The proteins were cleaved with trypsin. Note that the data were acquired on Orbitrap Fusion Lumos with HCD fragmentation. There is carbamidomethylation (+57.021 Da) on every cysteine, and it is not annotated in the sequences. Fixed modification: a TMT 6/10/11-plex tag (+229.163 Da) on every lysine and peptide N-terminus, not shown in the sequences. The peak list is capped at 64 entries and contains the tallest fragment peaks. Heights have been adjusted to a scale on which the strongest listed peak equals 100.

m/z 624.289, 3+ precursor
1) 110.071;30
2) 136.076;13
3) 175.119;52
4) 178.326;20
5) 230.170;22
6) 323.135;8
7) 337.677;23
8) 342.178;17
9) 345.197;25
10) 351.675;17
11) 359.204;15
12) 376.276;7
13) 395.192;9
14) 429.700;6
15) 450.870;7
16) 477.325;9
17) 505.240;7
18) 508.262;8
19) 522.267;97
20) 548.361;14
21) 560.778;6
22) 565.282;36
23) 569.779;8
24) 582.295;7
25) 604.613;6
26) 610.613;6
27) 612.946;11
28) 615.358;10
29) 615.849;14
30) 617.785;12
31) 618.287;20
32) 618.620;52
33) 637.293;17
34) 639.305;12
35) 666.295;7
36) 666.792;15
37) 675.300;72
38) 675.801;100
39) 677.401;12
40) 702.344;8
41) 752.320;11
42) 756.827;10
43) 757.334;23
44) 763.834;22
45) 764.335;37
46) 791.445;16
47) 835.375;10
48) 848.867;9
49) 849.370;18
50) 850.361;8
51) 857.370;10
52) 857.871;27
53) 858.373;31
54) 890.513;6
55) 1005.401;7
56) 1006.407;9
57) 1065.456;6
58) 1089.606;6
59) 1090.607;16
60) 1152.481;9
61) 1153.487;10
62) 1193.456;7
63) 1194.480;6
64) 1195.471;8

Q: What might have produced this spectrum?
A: DYGHSSSRDDYPSR
Estimated confidence: 99%

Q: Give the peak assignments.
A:
immonium H 110.071
immonium Y 136.076
y1 175.119
tag ion 230.170
y3-NH3 342.178
b1 345.197
b4++ 351.675
y3 359.204
b5++ 395.192
b6-H2O++ 429.700
y4-NH3 505.240
b2 508.262
y4 522.267
b3 565.282
b9++ 617.785
prec-H2O+++ 618.287
prec-NH3+++ 618.620
y5 637.293
b10-H2O++ 666.295
b10-NH3++ 666.792
b10++ 675.300
b10++ M+1 675.801
b4 702.344
y6 752.320
b11++ 756.827
y13++ 763.834
y13++ M+1 764.335
b13++ 848.867
b13++ M+1 849.370
y9-NH3 1065.456
y10-NH3 1152.481
y10-NH3 M+1 1153.487

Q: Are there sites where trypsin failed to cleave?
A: The peptide has 1, after R8.

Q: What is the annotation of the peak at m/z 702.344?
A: The peak at m/z 702.344 is b4: the first 4 residues (DYGH), charge 1+.

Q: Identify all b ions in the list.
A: b1, b2, b3, b4, b5, b9, b10, b11 and b13.